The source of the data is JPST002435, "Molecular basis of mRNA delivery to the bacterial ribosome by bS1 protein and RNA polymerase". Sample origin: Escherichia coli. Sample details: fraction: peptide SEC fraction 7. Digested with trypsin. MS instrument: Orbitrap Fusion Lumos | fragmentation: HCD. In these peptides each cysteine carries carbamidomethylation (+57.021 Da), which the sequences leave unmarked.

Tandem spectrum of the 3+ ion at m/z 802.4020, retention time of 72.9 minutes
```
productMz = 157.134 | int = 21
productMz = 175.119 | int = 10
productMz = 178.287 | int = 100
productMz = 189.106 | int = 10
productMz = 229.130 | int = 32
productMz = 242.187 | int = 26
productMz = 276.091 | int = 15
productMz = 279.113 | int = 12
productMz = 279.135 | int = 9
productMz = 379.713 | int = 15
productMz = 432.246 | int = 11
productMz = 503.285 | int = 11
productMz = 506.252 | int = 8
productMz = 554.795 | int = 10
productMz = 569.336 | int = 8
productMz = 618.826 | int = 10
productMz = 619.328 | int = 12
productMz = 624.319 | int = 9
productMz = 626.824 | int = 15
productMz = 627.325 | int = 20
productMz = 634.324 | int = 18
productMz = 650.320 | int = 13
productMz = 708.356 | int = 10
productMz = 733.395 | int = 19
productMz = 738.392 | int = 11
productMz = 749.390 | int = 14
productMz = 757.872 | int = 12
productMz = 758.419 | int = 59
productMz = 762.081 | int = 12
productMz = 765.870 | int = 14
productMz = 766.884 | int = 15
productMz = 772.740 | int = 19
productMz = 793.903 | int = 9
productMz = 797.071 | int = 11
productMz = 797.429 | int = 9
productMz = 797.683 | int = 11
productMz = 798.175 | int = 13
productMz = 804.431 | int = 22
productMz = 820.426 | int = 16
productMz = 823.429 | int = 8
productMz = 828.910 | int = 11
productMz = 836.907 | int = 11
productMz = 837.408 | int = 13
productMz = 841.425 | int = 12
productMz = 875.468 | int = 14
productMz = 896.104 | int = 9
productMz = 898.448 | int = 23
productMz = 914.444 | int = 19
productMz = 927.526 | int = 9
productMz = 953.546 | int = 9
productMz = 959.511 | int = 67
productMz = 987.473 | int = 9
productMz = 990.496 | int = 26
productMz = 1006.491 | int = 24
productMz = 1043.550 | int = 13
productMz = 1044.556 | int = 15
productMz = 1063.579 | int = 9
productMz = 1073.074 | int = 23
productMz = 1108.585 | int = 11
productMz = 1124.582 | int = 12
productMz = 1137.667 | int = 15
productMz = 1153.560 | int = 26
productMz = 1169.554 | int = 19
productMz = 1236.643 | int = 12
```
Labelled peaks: y10 = 1006.491, b8 = 898.448, y11 = 1169.554, y8 = 820.426, y7 = 749.390, y6 = 650.320, b11 = 1236.643, b11^2 iso1 = 619.328, b7 = 841.425, b13^2 = 757.872, b10 = 1108.585, b15^2 = 828.910, y5 = 503.285, y4 = 432.246, b11^2 = 618.826, b10^2 = 554.795, b18^2 = 987.473
Proposed peptides:
  RPDLMIDGPLQYDAAVM[+15.9949]ADVAK (prob. 0.50)
  RPDLM[+15.9949]IDGPLQYDAAVMADVAK (prob. 0.50)
The fragments leave the site open.
Protein: Phosphate acetyltransferase (pta, P0A9M8)
Position in protein: 616-637
Taxon: Escherichia coli
Neutral mass: 2404.184 Da